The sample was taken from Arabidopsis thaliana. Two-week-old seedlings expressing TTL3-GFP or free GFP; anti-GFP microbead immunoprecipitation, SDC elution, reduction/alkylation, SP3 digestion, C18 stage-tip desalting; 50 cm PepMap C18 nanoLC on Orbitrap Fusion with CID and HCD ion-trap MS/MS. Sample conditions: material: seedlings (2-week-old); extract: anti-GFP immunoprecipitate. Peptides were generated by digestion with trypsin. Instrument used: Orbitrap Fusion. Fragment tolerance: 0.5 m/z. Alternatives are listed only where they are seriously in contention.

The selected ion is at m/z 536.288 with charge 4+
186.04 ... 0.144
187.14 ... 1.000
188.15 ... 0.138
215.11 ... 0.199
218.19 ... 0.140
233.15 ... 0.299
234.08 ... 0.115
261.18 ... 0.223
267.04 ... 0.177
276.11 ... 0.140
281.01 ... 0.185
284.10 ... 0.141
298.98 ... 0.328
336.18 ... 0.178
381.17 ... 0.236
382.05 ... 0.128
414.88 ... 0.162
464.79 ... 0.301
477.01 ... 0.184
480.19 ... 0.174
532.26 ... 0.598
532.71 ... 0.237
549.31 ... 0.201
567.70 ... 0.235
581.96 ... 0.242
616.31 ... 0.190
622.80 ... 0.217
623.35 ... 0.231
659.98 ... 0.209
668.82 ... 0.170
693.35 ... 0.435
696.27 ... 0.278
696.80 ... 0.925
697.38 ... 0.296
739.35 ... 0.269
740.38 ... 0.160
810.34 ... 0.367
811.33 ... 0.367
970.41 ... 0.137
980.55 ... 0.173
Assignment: K[+57.0215]VHVGQGQDGVSSINVVYAK
Posterior probability: 30%
Runners-up: [+57.0215]-KVHVGQGQDGVSSINVVYAK - 20%; KVH[+57.0215]VGQGQDGVSSINVVYAK - 20%
These differ only in where the modification sits.
Peak identities (best match): 218.19 y2; 261.18 b4++; 381.17 y3; 480.19 y4; 532.71 b10++; 581.96 b11++; 616.31 b12-H2O++; 668.82 b13++; 693.35 y6; 980.55 y9